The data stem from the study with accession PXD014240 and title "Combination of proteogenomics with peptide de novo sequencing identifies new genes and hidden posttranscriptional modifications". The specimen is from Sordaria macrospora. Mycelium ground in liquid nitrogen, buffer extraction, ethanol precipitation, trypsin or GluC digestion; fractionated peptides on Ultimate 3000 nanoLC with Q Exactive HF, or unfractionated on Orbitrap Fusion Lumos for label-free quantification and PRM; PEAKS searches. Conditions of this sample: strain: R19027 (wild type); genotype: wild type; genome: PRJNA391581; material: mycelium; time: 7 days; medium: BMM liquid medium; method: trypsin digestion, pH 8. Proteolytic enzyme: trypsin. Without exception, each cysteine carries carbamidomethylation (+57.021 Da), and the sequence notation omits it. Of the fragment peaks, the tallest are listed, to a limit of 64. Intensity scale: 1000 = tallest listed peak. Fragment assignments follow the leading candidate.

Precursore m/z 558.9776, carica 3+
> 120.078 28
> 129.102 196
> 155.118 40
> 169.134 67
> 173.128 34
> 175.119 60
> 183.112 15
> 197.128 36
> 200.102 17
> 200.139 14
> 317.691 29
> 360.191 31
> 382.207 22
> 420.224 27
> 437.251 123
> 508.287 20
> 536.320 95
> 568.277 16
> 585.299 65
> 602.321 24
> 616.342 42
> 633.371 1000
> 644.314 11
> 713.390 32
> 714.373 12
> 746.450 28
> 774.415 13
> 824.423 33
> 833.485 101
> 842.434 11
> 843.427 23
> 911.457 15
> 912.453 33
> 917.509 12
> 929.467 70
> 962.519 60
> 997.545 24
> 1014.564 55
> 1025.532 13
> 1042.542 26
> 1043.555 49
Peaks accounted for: 169.134 internal-PV-CO, 175.119 y1, 183.112 b2-NH3, 197.128 internal-PV, 200.102 internal-AQ, 200.139 b2, 360.191 internal-PVY, 382.207 b4-NH3, 420.224 y3-NH3, 437.251 y3, 536.320 y4, 568.277 b6-NH3, 585.299 b6, 616.342 y5-NH3, 633.371 y5, 713.390 b7, 746.450 y6, 824.423 b8-H2O, 833.485 y7, 842.434 b8, 911.457 b9-H2O, 929.467 b9, 962.519 y8, 1025.532 b10-NH3, 1042.542 b10
Call: KAAQGEKESIPVYVR
Conf.: 99%
Modifications: none | Elemental formula: C74H123N21O23 | Theoretical neutral mass: 1673.9101 Da | Matched intensity: 77% | Measured neutral mass: 1673.911 Da | Order not fixed by the main ion series: K1-A2, A3-E6, Y13-V14